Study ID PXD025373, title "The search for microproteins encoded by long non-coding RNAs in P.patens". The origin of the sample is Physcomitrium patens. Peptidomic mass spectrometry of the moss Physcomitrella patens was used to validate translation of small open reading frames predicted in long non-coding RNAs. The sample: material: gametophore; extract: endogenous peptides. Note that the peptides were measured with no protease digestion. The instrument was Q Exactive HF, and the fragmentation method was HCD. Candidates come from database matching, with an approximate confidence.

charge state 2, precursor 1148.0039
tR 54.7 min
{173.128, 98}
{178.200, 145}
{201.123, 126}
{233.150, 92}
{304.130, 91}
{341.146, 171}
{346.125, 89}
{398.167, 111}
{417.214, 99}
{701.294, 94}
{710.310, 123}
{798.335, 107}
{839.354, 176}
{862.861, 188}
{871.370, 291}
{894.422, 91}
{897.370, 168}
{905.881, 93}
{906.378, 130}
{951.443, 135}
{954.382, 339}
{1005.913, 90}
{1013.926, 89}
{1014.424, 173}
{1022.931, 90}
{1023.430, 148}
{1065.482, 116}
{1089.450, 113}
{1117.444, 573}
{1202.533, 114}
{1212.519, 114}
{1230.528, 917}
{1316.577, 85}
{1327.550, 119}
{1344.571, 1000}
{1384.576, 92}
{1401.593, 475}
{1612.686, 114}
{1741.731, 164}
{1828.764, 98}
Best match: TEDINHEDYLNGPNESFSIT, 99%
Elemental formula: C98H143N25O39; Calculated monoisotopic mass: 2293.9975 Da; Error: -1.9 ppm; Share of listed intensity explained: 89%; Bonds covered: 12 of 19; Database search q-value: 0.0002; Neutral mass: 2293.993 Da
Peak labels: {"internal-SI-CO": 173.13, "internal-SI": 201.12, "y2": 233.15, "internal-PNE": 341.15, "b3": 346.13, "internal-GPNE": 398.17, "b12++": 701.29, "b6": 710.31, "b14-NH3++": 798.34, "b7": 839.35, "b15-NH3++": 862.86, "b15++": 871.37, "y8": 894.42, "b16-H2O++": 905.88, "b16-NH3++": 906.38, "y9": 951.44, "b8": 954.38, "b18-H2O++": 1022.93, "b18-NH3++": 1023.43, "y10": 1065.48, "a9": 1089.45, "b9": 1117.44, "a10": 1202.53, "b10-H2O": 1212.52, "b10": 1230.53, "a11": 1316.58, "b11-NH3": 1327.55, "b11": 1344.57, "b12-NH3": 1384.58, "b12": 1401.59, "b14": 1612.69, "b15": 1741.73, "b16": 1828.76}